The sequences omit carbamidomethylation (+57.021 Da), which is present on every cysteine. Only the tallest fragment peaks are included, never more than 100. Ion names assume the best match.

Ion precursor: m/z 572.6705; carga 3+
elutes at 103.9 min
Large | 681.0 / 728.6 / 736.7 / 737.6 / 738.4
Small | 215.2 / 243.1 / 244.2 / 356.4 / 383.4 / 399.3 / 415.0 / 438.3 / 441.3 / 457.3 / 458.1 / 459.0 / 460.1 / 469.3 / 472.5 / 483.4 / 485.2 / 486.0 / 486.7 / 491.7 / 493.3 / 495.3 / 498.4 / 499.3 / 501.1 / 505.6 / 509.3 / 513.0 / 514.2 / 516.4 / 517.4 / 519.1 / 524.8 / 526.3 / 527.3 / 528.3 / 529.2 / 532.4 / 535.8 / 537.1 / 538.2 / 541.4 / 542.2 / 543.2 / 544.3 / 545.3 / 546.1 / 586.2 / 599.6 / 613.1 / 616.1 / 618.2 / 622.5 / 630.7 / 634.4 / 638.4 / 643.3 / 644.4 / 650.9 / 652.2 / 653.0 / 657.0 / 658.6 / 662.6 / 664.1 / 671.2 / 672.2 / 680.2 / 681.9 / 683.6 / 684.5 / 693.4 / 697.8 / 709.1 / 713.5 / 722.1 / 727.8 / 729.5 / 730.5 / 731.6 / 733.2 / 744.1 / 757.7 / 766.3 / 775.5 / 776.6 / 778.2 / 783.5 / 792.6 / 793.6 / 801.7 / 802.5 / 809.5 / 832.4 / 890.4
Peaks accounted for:
mz,ion
681.0,y11++
737.6,y12++
801.7,y13++
243.1,b2
537.1,b9++
486.0,y8-H2O++ or y12-H2O+++
728.6,y12-H2O++ or b6
Assignment: IELGWEVIK(+4)DHLQK(+4)
Conf.: near certain, 99%
Chemical formula: C79H118[2H]8N20O22
Monoisotopic mass: 1714.9858 Da
Matched intensity: 39%
Bond coverage: 4 of 13
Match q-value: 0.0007
Species: Homo sapiens
Order not shown by the fragments: G4-K9, D10-K14

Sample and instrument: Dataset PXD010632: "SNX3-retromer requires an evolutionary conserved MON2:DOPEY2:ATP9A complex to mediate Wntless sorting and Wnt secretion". The sample is from Homo sapiens. Conditions of this sample: strain: RPE-1; material: cell lysate; extract: GFP nanotrap immunoprecipitation; silac channels: GFP (light), GFP-SNX3 (medium), GFP-SNX12 (heavy). The proteins underwent trypsin digestion. Setup: LTQ Orbitrap Velos, CID. MS2 resolution: low (0.5 m/z tolerance).